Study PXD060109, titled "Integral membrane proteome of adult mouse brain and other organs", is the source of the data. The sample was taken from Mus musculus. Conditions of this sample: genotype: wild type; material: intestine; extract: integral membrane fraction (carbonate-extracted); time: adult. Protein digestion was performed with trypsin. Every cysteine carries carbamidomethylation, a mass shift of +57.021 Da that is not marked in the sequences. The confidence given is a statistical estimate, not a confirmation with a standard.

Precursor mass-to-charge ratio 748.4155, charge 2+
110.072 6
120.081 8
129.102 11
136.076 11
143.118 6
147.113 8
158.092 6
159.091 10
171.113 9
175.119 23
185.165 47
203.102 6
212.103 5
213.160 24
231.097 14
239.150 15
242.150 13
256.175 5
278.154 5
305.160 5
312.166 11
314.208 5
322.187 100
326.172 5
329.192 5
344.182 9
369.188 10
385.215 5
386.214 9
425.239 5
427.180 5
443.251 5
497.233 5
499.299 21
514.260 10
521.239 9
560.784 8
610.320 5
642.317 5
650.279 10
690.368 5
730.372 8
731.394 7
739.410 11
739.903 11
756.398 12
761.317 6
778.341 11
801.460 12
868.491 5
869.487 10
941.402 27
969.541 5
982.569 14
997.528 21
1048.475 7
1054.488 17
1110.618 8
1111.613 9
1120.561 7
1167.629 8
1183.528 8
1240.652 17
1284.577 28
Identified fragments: 175.12: y(1); 499.30: y(5); 997.53: b(8); 1240.65: y(11); 239.15: b(2)-NH3; 982.57: y(9); 756.40: y(7); 739.41: parent-H2O^2; 312.17: y(3)-NH3; 739.90: parent-NH3^2; 869.49: y(8); 369.19: y(4)-NH3; 514.26: b(4); 386.21: y(4); 1111.61: y(10); 1167.63: b(10); 1110.62: b(9); 158.09: y(1)-NH3; 212.10: internal-GPG; 610.32: b(5)-NH3; 969.54: a(8); 256.18: b(2); 690.37: y(12)-NH3^2; 497.23: b(4)-NH3; 385.22: b(3); 329.19: y(3); 868.49: b(7)
Likeliest peptide: VREELIQELGPGR
Probability correct: 99%
Precursor mass error: +0.7 ppm
Source protein: Cytochrome P450 2S1 (Cyp2s1, Q9DBX6)
Protein positions: 329-341
Protein's organism: Mus musculus
Likely also present: VITELYQENEMK, charge 2, m/z 748.87; its peaks: 147.11: y(1); 213.16: b(2); 278.15: y(2); 314.21: b(3); 443.25: b(4); 521.24: y(4); 650.28: y(5); 778.34: y(6); 941.40: y(7); 1054.49: y(8); 1183.53: y(9); 1284.58: y(10)